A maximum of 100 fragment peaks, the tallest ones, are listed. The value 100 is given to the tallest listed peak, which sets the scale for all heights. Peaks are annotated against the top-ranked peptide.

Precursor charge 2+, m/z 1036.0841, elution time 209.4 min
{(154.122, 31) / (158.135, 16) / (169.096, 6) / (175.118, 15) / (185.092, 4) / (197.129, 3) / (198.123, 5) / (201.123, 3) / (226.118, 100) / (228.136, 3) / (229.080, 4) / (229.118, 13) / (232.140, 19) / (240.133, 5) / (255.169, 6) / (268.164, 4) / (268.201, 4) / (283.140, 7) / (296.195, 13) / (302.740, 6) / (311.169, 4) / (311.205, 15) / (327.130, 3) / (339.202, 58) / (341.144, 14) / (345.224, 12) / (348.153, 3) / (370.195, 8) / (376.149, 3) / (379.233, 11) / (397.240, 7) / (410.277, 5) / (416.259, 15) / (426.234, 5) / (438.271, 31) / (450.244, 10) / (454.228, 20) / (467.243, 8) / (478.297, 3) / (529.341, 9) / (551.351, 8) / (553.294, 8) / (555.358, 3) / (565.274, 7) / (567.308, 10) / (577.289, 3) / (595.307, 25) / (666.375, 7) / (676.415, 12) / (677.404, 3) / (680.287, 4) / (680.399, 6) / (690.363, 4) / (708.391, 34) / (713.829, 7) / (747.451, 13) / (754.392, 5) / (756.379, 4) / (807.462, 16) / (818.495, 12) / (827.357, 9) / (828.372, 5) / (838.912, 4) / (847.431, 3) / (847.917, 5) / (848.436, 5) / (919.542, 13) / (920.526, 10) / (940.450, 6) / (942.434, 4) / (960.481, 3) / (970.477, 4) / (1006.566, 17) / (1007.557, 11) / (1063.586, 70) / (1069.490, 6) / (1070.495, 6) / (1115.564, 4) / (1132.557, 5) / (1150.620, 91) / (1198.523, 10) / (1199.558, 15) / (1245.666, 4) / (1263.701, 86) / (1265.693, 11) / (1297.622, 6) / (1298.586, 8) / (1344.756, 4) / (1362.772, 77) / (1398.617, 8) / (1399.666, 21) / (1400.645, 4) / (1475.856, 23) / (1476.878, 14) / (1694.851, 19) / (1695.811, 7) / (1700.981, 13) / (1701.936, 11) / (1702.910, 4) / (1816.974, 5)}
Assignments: {"175.118": "y1", "232.140": "y2", "345.224": "y3", "416.259": "y4", "529.341": "y5", "676.415": "y6", "747.451": "y7", "818.495": "y8", "919.542": "y9", "1006.566": "y10", "1063.586": "y11", "1150.620": "y12", "1263.701": "y13", "1362.772": "y14", "1475.856": "y15", "1700.981": "y17", "1344.756": "y14-18", "339.202": "PQI internal", "341.144": "DPQ internal", "438.271": "PQIV internal", "454.228": "LDPQ internal", "551.351": "PQIVI internal"}
ID: AALDPQIVISGSTAAFLAIGR
Confidence: 0.99
Mods: none
Chemical formula: C93H155N25O28
Calculated monoisotopic mass: 2070.1473 Da
Mass error: +3.0 ppm
Share of listed intensity explained: 48%
Bonds covered: 16 of 20
Protein: Photosystem I reaction center subunit V, chloroplastic (PSAG, P14224)
Protein's organism: Chlamydomonas reinhardtii
Observed mass: 2070.154 Da
Order taken from the database: A1-D4, P5-Q6

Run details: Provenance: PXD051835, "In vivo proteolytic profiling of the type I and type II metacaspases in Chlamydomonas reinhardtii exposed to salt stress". The sample was sourced from Chlamydomonas reinhardtii. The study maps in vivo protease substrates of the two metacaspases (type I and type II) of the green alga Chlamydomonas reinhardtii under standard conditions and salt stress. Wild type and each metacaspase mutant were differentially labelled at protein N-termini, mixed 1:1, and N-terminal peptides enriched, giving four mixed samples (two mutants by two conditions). Digest: trypsin. Fragment spectra were generated by HCD and measured on Q Exactive HF.